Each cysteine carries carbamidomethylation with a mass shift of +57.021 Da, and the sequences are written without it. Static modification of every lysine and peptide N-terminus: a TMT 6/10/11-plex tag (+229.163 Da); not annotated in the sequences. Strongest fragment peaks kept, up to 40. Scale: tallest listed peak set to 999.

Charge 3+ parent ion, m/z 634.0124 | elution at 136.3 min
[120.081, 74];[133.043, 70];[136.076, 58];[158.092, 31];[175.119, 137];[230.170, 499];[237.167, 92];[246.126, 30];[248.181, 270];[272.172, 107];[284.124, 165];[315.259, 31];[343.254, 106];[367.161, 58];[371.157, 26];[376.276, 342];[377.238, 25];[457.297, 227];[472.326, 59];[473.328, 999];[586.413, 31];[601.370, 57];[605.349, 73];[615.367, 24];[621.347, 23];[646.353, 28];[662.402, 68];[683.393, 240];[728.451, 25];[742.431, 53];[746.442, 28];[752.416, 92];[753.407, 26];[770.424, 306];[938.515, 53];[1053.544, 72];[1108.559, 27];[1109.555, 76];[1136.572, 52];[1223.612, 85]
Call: INPESPADTCIPK [0.99]
Calculated monoisotopic mass: 1899.0177 Da | Precursor mass error: -1.2 ppm | Explained intensity: 72% | Bonds covered: 10 of 12 | Measured neutral mass: 1899.015 Da | Order taken from the database: P3-E4, P6-A7
Matched peaks:
[120.081, 74] "unknown";[133.043, 70] "imm C(cam)";[136.076, 58] "unknown";[158.092, 31] "unknown";[175.119, 137] "unknown";[230.170, 499] "tag ion";[237.167, 92] "y2^2";[246.126, 30] "unknown";[248.181, 270] "unknown";[272.172, 107] "unknown";[284.124, 165] "PAD internal";[315.259, 31] "a1";[343.254, 106] "b1";[367.161, 58] "unknown";[371.157, 26] "SPAD internal";[376.276, 342] "y1";[377.238, 25] "unknown";[457.297, 227] "b2";[472.326, 59] "unknown";[473.328, 999] "y2";[586.413, 31] "y3";[601.370, 57] "unknown";[605.349, 73] "unknown";[615.367, 24] "unknown";[621.347, 23] "unknown";[646.353, 28] "unknown";[662.402, 68] "unknown";[683.393, 240] "b4";[728.451, 25] "unknown";[742.431, 53] "a5";[746.442, 28] "y4";[752.416, 92] "b5-H2O";[753.407, 26] "unknown";[770.424, 306] "b5";[938.515, 53] "b7";[1053.544, 72] "b8";[1108.559, 27] "unknown";[1109.555, 76] "unknown";[1136.572, 52] "b9-H2O";[1223.612, 85] "unknown"

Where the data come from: The biological source of the sample is Homo sapiens. Conditions of this sample: material: lung tissue; clinical group: never-smoker lung adenocarcinoma without EGFR or ALK alteration; extract: tryptic peptides, high-pH reversed-phase fraction, global proteome; fraction: 13. Digested with trypsin. The spectra come from Q Exactive, and fragmentation was by HCD.